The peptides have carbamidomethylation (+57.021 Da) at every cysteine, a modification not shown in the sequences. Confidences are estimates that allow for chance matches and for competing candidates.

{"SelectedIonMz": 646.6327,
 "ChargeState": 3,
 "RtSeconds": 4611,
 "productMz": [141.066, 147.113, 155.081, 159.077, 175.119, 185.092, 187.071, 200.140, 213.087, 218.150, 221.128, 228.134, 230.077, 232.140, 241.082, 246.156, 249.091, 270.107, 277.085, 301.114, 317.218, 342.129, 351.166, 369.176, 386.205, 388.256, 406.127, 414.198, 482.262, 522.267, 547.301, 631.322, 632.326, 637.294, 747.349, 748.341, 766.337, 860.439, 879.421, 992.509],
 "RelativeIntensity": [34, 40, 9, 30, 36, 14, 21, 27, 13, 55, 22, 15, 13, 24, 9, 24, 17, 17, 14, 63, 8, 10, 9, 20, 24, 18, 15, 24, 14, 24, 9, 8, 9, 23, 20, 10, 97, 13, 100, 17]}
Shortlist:
  M(+15.99)EELTDEERELAAMVR (very likely, 90%)
Elemental formula: C78H132N22O31S2
Share of listed intensity explained: 12%
Bonds covered: 4 of 15
Observed mass: 1936.876 Da
Order not fixed by the main ion series: M1-E2, L4-L11, A12-V15
Explained peaks: {"y1": 175.12, "y5": 547.30, "b2": 277.09, "b3": 406.13, "b2-CH4SO": 213.09, "b3-CH4SO": 342.13, "a2": 249.09}
Probable second peptide in the scan: ADNLIEDFEAR (2+, m/z 646.81): b2 187.07, y2 246.16, b3 301.11, b4 414.20, y4 522.27, y5 637.29, y6 766.34, y7 879.42, y8 992.51

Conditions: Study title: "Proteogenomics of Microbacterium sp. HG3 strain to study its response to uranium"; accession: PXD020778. The sample is from Microbacterium sp. The sample: strain: HG3. The digestion used trypsin. MS/MS acquired on Q Exactive HF.